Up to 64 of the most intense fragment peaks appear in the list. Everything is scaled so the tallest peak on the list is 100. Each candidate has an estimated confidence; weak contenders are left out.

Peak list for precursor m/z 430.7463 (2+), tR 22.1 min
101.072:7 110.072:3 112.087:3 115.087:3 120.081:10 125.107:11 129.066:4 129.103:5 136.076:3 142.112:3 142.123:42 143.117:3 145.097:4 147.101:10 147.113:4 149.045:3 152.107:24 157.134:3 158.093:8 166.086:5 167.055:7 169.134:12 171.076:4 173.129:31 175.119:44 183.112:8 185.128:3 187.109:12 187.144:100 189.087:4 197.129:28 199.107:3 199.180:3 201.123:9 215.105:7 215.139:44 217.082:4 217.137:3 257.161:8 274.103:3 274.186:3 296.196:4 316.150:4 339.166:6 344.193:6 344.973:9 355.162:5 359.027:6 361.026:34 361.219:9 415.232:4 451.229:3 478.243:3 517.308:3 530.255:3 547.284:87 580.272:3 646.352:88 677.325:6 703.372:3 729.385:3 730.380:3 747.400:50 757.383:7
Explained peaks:
mz,ion
112.087,imm R-NH3
158.093,y1-NH3
173.129,int(TV-CO)
175.119,y1
183.112,int(TV-H2O)
187.109,int(SV)
187.144,a2
197.129,b2-H2O
201.123,int(TV)
215.105,int(VD)
215.139,b2
257.161,y2-NH3
274.103,int(DAS)
274.186,y2
296.196,b3-H2O
316.150,int(TVD)
344.193,y3-NH3
361.219,y3
415.232,y4-NH3
530.255,y5-NH3
547.284,y5
646.352,y6
729.385,y7-H2O
730.380,y7-NH3
747.400,y7
Likeliest peptide: LTVDASVR - firm
Modifications: none
Chemical formula: C36H65N11O13
Calculated mass: 859.4763 Da
Precursor mass error: +2.0 ppm
Share of listed intensity explained: 67%
Cleavages seen: 6 of 7
Protein match: Uncharacterized protein (CHLRE_02g144450v5, A8J0T8)
Protein's organism: Chlamydomonas reinhardtii
Measured neutral mass: 859.478 Da
Stretches of unproven order: D4-A5

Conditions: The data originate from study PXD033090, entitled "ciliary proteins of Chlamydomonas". In terms of species, the sample is from Chlamydomonas reinhardtii. The study asks how different transition zone proteins control the protein composition of cilia in Chlamydomonas reinhardtii. Cilia were isolated from wild type and three transition zone mutants (tctn1, cep290, nphp4) and profiled by label-free proteomics. Protein digestion was performed with trypsin. The mass spectrometer used was Q Exactive HF, with HCD as the fragmentation method.